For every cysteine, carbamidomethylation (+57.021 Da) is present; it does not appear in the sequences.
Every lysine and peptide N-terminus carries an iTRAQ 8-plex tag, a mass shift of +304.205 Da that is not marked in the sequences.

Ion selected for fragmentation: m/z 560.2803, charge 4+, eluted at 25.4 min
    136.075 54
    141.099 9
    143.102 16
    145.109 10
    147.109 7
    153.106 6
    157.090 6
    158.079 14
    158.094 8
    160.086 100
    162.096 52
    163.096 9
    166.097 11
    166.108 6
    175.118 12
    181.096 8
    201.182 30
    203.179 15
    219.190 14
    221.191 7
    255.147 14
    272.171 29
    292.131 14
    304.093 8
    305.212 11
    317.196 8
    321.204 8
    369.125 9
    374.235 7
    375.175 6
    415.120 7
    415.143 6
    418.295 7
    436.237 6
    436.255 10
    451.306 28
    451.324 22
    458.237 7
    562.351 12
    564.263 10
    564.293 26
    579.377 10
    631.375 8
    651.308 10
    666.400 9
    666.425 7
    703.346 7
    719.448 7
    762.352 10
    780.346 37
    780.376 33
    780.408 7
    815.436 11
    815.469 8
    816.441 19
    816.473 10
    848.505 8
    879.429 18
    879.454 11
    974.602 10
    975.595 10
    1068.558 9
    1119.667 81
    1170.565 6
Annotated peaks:
- 451.324: y1
- 579.377: y2
- 666.400: y3
- 1068.558: y7
- 564.293: b3
- 780.376: b5
- 879.429: b6
- 1170.565: b8
- 562.351: y2-NH3
- 374.235: y4-H2O^2
- 762.352: b5-H2O
- 304.093: int. MGD
- 136.075: Y immonium
- 305.212: tag ion
What it could be:
1. SGDSEVYQMGDVSQK | 99%
Mods: only the fixed ones
Formula: C80[13C]14H152N24[15N]2O34S
Error: -7.8 ppm
Cleavages seen: 7 of 14
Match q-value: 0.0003
Source protein: Single-stranded DNA-binding protein, mitochondrial (Ssbp1, Q9CYR0)
Measured neutral mass: 2237.092 Da
Order not shown by the fragments: S1-D3, S4-E5, Y7-Q8, M9-V12

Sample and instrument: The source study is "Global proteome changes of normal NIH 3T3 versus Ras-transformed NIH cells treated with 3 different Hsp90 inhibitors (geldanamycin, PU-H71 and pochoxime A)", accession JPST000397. Species: Mus musculus. Experimental condition: material: cultured fibroblast cells; time: 24 h treatment; medium: DMEM with 10% fetal bovine serum; mixed in run: normal NIH-3T3 and Ras-transformed NIH-3T3 cells treated with vehicle (DMSO), geldanamycin, PU-H71 or pochoxime A. The digest was prepared with trypsin. Run on TripleTOF 5600.